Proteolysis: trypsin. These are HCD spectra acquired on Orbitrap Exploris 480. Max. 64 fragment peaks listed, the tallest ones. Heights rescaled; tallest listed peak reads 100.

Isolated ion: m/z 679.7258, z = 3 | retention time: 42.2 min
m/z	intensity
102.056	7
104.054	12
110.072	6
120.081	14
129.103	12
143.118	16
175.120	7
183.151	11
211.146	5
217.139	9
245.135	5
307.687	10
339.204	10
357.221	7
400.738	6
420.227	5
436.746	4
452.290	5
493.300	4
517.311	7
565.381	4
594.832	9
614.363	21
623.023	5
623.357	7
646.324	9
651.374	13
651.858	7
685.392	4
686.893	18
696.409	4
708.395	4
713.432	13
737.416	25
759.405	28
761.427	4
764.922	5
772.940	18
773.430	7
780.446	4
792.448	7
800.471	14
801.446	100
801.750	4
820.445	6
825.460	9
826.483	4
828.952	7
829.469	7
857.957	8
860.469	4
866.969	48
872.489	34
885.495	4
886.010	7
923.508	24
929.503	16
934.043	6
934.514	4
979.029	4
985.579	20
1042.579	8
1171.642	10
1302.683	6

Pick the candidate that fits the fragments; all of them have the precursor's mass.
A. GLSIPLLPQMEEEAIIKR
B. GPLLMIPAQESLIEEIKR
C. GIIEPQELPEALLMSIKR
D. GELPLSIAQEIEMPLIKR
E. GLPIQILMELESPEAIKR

E, i.e. GLPIQILMELESPEAIKR.

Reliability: 0.99
Peak identities:
102.056	Imm-E
104.054	Imm-M
143.118	a2
175.120	y1
339.204	int(PIQ)
357.221	y6++
400.738	y7++
452.290	int(LPIQ)
623.023	y16+++
623.357	y16+++ isotope
696.409	y6-NH3
708.395	y12++
713.432	y6
764.922	y13++
800.471	y7
820.445	y14-NH3++
828.952	y14++
885.495	y15++
923.508	b17-NH3++
929.503	y8
934.043	y16++
1042.579	y9
1171.642	y10
1302.683	y11
Apparently also in the isolation window: KYQPEIILMGATAIGRDVFPAVATR (4+), giving b3 420.227, y5 517.311, y6 614.363, b5 646.324, b6 759.405, b7 872.489, b8 985.579